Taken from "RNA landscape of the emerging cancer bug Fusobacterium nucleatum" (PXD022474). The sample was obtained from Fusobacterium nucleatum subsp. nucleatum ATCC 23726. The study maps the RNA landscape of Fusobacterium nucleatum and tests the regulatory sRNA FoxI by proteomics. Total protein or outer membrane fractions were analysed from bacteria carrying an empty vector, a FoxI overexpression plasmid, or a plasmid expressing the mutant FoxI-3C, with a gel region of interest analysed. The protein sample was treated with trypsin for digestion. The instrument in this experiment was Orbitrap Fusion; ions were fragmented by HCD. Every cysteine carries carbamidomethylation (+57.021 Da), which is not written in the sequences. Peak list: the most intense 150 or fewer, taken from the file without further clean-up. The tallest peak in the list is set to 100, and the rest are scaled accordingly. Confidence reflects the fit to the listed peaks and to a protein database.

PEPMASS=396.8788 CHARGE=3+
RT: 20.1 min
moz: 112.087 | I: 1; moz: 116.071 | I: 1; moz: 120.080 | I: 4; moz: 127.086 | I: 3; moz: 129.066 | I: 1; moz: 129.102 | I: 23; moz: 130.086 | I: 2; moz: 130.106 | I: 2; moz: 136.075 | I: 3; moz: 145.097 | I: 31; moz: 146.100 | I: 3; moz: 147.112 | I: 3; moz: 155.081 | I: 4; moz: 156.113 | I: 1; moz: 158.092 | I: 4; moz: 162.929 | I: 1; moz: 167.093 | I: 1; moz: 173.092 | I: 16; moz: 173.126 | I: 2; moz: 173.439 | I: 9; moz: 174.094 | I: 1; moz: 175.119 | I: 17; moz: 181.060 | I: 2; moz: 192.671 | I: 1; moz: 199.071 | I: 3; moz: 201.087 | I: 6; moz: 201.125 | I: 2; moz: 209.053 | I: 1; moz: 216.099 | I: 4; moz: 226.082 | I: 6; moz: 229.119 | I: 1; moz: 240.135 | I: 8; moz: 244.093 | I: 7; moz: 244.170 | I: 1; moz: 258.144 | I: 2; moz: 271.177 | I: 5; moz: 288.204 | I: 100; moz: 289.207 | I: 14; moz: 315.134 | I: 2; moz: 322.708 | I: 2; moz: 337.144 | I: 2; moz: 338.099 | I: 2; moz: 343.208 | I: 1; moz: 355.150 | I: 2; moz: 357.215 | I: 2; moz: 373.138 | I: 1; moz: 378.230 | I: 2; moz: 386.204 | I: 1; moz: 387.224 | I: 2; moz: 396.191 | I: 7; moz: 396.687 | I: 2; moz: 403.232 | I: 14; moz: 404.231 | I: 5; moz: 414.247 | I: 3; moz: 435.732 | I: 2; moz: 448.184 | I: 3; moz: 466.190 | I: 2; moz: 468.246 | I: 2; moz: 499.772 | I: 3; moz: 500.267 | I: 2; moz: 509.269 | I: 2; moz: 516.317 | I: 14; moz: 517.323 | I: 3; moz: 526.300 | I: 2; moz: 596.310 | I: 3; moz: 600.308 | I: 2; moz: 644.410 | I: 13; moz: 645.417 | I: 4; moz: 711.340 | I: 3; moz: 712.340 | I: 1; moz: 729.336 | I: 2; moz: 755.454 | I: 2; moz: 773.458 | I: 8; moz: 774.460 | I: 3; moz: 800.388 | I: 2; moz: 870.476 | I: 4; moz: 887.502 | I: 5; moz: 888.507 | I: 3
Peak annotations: 112.087: imm. R-NH3, 145.097: a2, 146.100: a2 13C, 155.081: b2-H2O, 158.092: y1-NH3, 173.092: b2, 174.094: b2 13C, 175.119: y1, 201.087: internal AE, 201.125: internal ID-CO, 216.099: internal EN-CO, 226.082: internal EN-H2O, 229.119: internal ID, 240.135: internal EK-H2O, 244.093: internal EN, 258.144: internal EK, 271.177: y2-NH3, 288.204: y2, 289.207: y2 13C, 322.708: y5^2+, 357.215: internal KID, 373.138: internal ENE, 378.230: y6-H2O^2+, 386.204: y3-NH3, 387.224: y6^2+, 403.232: y3, 404.231: y3 13C, 435.732: y7-NH3^2+, 499.772: y8-H2O^2+, 500.267: y8-NH3^2+, 516.317: y4, 517.323: y4 13C, 644.410: y5, 645.417: y5 13C, 755.454: y6-H2O, 773.458: y6, 774.460: y6 13C, 870.476: y7-NH3, 887.502: y7, 888.507: y7 13C
ID: TAENEKIDIR (very high)
Mods: none | Chemical formula: C49H85N15O19 | Calculated mass: 1187.6146 Da | Precursor error: -0.0 ppm | Bonds covered: 8 of 9 | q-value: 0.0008 | From protein: Urocanate reductase (HMPREF0397_1462, D5RE27) | Position in protein: 271-280 | Taxon: Fusobacterium nucleatum